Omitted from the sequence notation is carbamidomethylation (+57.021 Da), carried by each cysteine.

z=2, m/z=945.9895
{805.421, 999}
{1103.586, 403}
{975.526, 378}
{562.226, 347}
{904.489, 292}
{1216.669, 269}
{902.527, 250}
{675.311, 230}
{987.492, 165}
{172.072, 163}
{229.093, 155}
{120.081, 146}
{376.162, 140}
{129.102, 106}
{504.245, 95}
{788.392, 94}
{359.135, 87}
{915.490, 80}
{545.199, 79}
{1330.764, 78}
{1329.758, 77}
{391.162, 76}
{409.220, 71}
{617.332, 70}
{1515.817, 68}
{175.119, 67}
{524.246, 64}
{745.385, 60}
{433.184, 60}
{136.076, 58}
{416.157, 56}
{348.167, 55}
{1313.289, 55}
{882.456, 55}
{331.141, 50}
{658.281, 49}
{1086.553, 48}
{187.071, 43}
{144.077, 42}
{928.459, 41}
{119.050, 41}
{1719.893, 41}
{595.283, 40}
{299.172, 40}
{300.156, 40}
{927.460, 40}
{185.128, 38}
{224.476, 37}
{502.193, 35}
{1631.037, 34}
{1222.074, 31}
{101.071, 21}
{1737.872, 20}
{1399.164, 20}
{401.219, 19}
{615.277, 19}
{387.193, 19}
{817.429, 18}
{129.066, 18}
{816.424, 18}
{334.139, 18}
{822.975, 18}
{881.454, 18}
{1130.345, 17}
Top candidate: (carb)-QGFGELLQAVPLADSFR
Confidence: near certain, 99%
Modifications: carbamylation on the N-terminus; Formula: C85H131N23O26; Calculated monoisotopic mass: 1889.9636 Da; Matched intensity: 79%; Residues whose order the peaks leave open: P11-L12, S15-F16
Identified fragments: 101.071 = immonium Q, 120.081 = immonium F, 144.077 = a1, 172.072 = b1, 175.119 = y1, 185.128 = int. LA, 187.071 = int. GE, 229.093 = b2, 299.172 = int. QAV, 300.156 = int. GEL, 334.139 = int. FGE, 348.167 = a3, 359.135 = b3-NH3, 376.162 = b3, 391.162 = int. GFGE, 409.220 = y3, 416.157 = b4-NH3, 433.184 = b4, 524.246 = y4, 545.199 = b5-NH3, 562.226 = b5, 595.283 = y5, 658.281 = b6-NH3, 675.311 = b6, 788.392 = b7, 805.421 = y7, 904.489 = y8, 975.526 = y9, 987.492 = b9, 1086.553 = b10, 1103.586 = y10, 1216.669 = y11, 1329.758 = y12, 1330.764 = y12 13C, 1515.817 = y14, 1719.893 = y16

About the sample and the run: Sample from Homo sapiens. The digestion used trypsin. Which fragmentation method? HCD.